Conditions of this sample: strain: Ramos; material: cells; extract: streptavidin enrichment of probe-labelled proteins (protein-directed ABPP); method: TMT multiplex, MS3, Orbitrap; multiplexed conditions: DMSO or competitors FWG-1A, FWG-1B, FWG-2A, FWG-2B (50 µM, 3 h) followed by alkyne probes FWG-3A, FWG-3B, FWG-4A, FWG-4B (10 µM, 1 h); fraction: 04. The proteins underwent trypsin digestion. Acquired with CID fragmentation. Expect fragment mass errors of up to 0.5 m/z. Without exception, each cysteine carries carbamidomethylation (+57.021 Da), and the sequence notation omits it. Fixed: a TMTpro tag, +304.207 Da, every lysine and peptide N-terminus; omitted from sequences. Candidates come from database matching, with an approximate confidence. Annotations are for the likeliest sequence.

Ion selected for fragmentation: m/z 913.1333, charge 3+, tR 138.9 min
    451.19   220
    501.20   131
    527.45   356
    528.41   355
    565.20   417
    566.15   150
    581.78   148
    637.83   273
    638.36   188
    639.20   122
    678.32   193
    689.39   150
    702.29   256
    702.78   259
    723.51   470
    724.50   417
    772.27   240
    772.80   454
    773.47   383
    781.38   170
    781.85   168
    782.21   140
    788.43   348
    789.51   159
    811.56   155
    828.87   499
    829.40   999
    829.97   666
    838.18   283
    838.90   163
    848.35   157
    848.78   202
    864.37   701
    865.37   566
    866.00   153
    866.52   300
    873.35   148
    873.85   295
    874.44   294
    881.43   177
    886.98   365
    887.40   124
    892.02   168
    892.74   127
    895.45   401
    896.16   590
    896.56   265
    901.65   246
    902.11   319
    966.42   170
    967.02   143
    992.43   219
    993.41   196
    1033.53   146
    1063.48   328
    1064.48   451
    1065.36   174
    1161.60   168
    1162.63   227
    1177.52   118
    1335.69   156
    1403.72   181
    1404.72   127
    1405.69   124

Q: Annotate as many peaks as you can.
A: 451.19 -> y3 +EM[+15.9949]R, 565.20 -> y4 +N, 678.32 -> y5 +L, 864.37 -> y7 +GE, 992.43 -> y8 +Q, 1063.48 -> y9 +A, 689.39 -> b4, 788.43 -> b5 +V, 1161.60 -> b8 +DEE, 1403.72 -> b10 +LE, 781.38 -> b12++ +GT, 838.18 -> b13++ +L, 873.85 -> b14++ +A, 828.87 -> b13-H2O++, 966.42 -> b16++ or y17-H2O++, 566.15 -> y4 isotope, 789.51 -> b5 isotope, 1404.72 -> b10 isotope

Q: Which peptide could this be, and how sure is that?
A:
  SLAIVDEELEGTLAQGELNEM[+15.9949]R, almost certain

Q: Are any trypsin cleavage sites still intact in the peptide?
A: Zero.

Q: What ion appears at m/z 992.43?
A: m/z 992.43 is due to y8, that is, the last 8 residues (QGELNEMR), charge 1+.